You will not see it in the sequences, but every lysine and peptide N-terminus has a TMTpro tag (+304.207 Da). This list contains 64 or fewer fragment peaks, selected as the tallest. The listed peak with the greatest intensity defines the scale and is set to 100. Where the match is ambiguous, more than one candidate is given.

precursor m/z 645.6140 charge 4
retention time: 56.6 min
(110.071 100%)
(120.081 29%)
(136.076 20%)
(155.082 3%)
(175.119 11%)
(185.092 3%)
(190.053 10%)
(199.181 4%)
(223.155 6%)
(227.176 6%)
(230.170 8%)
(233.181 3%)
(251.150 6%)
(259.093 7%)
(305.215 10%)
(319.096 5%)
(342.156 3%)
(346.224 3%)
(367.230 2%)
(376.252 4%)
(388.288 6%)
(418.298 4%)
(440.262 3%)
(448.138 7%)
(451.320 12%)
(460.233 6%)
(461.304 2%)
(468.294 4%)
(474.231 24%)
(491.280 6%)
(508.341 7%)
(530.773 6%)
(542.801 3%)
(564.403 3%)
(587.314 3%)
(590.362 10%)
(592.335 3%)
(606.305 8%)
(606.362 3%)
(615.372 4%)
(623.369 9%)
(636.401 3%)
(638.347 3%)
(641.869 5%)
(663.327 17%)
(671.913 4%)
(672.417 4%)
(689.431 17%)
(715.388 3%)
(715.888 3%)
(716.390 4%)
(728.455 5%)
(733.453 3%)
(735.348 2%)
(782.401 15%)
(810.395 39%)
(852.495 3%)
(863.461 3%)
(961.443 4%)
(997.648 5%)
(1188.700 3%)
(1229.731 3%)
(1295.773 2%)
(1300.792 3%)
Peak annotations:
- y1, 175.119
- b1, 376.252
- b2, 491.280
- b3, 606.305
- b4, 663.327
- b5, 810.395
- b6++, 474.231
- b7++, 530.773
- b8++, 587.314
- y8-CH4SO, 1229.731
- a5, 782.401
- internal-LL-CO, 199.181
- internal-HL-CO, 223.155
- internal-LL, 227.176
- internal-HL, 251.150
- internal-GFH, 342.156
- imm H, 110.071
- imm F, 120.081
- tag ion, 305.215
Best candidate: ADDGFHLLLM(+15.99)TPKPMIR (prob. 0.55); or ADDGFHLLLMTPKPM(+15.99)IR (prob. 0.40)
The fragments leave the site open.
Precursor neutral mass: 2578.427 Da

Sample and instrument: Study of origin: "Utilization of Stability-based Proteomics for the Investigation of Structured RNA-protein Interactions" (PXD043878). Derived from Homo sapiens. Proteins were digested with trypsin. The instrument in this experiment was Orbitrap Exploris 480; ions were fragmented by HCD.